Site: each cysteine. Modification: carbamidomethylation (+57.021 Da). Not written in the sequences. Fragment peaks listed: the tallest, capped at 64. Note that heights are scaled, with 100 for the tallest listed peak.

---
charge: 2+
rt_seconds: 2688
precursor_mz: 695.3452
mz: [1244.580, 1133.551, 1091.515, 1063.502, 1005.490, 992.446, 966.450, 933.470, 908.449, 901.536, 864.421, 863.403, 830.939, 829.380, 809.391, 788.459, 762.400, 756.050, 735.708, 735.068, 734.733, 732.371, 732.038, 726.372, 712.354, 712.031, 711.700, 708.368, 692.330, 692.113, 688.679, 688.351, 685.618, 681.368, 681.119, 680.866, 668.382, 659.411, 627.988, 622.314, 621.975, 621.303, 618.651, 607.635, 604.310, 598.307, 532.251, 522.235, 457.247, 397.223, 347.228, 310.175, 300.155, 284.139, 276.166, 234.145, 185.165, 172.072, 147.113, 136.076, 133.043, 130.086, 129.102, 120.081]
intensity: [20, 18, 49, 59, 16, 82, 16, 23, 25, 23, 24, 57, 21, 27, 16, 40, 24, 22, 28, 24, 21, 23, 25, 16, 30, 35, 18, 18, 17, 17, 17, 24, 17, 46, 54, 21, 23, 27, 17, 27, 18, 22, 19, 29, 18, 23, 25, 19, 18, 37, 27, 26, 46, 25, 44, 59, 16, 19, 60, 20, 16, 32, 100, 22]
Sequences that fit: {"KQQCLQFFYK": "90%"}
Chemical formula: C65H96N16O16S
Calculated mass: 1388.6911 Da
Share of listed intensity explained: 27%
Bonds covered: 7 of 9
Protein match: Meprin A subunit alpha (Mep1a, P28825)
Fragment assignments:
120.081 immonium F
129.102 y1-H2O
130.086 y1-NH3
133.043 immonium C(cam)
136.076 immonium Y
147.113 y1
310.175 y2
457.247 y3
532.251 b8-NH3^2
604.310 y4
732.371 y5
933.470 b7
1005.490 y7
1063.502 b8-NH3
1133.551 y8
1244.580 y9-NH3
Another precursor seems to contribute: ADIVENQVMDTR, charge 2, m/z 695.83; its peaks: y2 276.166, b3 300.155, y4 522.235, y5 621.303, y7 863.403, y8 992.446, y9 1091.515

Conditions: Sample species: Mus musculus. The sample: material: kidney; time: adult; extract: 80S ribosome (monosome) proteins. Proteins were proteolysed with trypsin. Mass spectrometer Orbitrap Fusion Lumos, fragmentation HCD.